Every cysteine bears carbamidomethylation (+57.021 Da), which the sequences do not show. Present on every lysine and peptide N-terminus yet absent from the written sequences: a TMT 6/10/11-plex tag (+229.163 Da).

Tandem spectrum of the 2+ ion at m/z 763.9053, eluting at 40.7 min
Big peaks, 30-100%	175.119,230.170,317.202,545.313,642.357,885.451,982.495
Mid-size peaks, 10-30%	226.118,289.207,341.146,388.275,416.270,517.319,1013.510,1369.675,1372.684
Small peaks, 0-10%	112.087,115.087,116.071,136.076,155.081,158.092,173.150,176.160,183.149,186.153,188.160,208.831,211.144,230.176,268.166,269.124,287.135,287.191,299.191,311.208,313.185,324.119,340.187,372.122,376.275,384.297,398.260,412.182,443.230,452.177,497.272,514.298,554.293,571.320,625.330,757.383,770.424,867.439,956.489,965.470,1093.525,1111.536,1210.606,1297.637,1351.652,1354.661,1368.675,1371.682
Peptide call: SVEPQDAGPLER (99%)
Modifications: only the fixed ones | Mass error: +1.4 ppm | Intensity explained: 67% | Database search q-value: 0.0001 | Source protein: Opioid growth factor receptor (OGFR, Q9NZT2) | Protein positions: 349-360 | Precursor neutral mass: 1525.796 Da | Residues the ladder does not order: P4-Q5, P9-E11
Annotation: y1 +R at 175.119 | y4 +PLE at 514.298 | y5 +G at 571.320 | y7 +DA at 757.383 | y9 +PQ at 982.495 | y10 +E at 1111.536 | y11 +V at 1210.606 | b1 +S at 317.202 | b2 +V at 416.270 | b3 +E at 545.313 | b5 +PQ at 770.424 | b6 +D at 885.451 | b7 +A at 956.489 | b8 +G at 1013.510 | y1-NH3 at 158.092 | y2-NH3 at 287.135 | y4-NH3 at 497.272 | y5-NH3 at 554.293 | y6-NH3 at 625.330 | y9-NH3 at 965.470 | b2-H2O at 398.260 | b6-H2O at 867.439 | a1 at 289.207 | a2 at 388.275 | a3 at 517.319 | GP internal at 155.081 | PL-CO internal at 183.149 | PL internal at 211.144 | PQ internal at 226.118 | GPL internal at 268.166 | PLE internal at 340.187 | PQD internal at 341.146 | PQDA internal at 412.182 | immonium R-NH3 at 112.087 | tag ion at 230.170

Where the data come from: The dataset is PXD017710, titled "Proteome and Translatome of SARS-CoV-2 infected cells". Species sampled: Homo sapiens. Sample details: run type: fraction series; material: cells; fraction: 1. Protein cleavage by trypsin. Instrument = Q Exactive HF; fragmentation = HCD.